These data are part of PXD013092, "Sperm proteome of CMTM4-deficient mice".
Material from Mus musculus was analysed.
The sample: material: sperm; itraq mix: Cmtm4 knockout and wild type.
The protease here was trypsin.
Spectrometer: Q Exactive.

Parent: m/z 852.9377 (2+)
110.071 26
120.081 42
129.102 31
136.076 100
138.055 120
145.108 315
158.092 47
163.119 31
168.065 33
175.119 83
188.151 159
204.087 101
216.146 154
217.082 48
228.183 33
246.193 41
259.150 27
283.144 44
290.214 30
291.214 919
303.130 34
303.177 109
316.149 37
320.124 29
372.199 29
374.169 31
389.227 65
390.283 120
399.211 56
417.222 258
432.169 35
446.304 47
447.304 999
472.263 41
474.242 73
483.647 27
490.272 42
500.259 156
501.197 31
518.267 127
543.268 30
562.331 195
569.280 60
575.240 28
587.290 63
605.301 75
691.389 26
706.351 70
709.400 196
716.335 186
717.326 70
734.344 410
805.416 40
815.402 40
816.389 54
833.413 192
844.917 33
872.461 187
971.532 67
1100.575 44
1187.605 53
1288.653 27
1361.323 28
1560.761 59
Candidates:
#1 (itraq4)-ASNTSEVYFDGVK(itraq4) (prob. 99%)
PTMs: an iTRAQ 4-plex tag on the N-terminus and an iTRAQ 4-plex tag on K13; Chemical formula: C70[13C]6H117N17[15N]2O25; Calculated monoisotopic mass: 1703.8610 Da; Observed mass: 1703.861 Da; Order not shown by the fragments: none
Peak identities: 447.30 -> y3+ | 291.21 -> y1+ | 734.34 -> b6+ | 145.11 -> intact tag | 417.22 -> b3+ | 709.40 -> y5+ | 562.33 -> y4+ | 833.41 -> b7+ | 872.46 -> y6+ | 716.34 -> b6-H2O+ | 188.15 -> a1+ | 500.26 -> b4-H2O+ | 216.15 -> b1+ | 518.27 -> b4+ | 390.28 -> y2+ | 303.18 -> b2+ | 136.08 -> imm. Y | 605.30 -> b5+ | 706.35 -> a6+ | 971.53 -> y7+ | 389.23 -> a3+ | 587.29 -> b5-H2O+ | 399.21 -> b3-H2O+ | 816.39 -> b7-NH3+ | 1187.61 -> y9+ | 217.08 -> internal SE | 1100.58 -> y8+ | 490.27 -> a4+ | 120.08 -> imm. F | 815.40 -> b7-H2O+ | 805.42 -> a7+ | 316.15 -> internal SEV | 432.17 -> internal NTSE | 303.13 -> internal SNT | 320.12 -> internal FDG | 1288.65 -> y10+ | 691.39 -> y5-H2O+